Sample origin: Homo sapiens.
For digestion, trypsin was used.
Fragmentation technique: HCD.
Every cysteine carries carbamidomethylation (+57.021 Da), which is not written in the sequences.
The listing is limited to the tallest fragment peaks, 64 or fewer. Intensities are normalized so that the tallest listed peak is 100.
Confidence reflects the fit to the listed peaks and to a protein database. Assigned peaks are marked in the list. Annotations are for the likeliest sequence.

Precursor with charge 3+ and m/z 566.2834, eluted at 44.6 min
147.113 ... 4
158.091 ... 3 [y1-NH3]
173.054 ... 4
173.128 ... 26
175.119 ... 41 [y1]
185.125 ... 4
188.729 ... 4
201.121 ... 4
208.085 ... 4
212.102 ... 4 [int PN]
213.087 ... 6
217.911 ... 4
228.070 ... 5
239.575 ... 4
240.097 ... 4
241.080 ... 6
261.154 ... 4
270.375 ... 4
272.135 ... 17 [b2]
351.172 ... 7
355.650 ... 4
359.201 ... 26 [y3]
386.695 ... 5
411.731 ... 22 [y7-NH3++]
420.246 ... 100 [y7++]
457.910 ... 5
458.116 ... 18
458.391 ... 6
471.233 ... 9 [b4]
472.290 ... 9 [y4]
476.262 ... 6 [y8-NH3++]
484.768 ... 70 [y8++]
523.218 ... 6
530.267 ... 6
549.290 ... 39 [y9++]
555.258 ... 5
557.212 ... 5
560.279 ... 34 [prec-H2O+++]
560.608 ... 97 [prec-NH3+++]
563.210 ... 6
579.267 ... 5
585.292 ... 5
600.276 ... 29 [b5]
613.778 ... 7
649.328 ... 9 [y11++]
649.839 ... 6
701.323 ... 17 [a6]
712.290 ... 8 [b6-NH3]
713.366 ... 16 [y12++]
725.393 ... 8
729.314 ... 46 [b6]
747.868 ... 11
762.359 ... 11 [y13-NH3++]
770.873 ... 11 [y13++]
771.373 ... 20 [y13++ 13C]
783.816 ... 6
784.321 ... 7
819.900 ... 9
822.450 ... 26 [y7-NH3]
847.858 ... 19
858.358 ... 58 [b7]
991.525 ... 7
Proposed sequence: RDQAEEEPNRIPSR
Certainty: almost certain, 99%
Theoretical neutral mass: 1695.8289 Da | Precursor error: -0.3 ppm | Share of listed intensity explained: 74% | Protein match: Mediator of DNA damage checkpoint protein 1 (MDC1, Q14676) | Position in protein: 1866-1879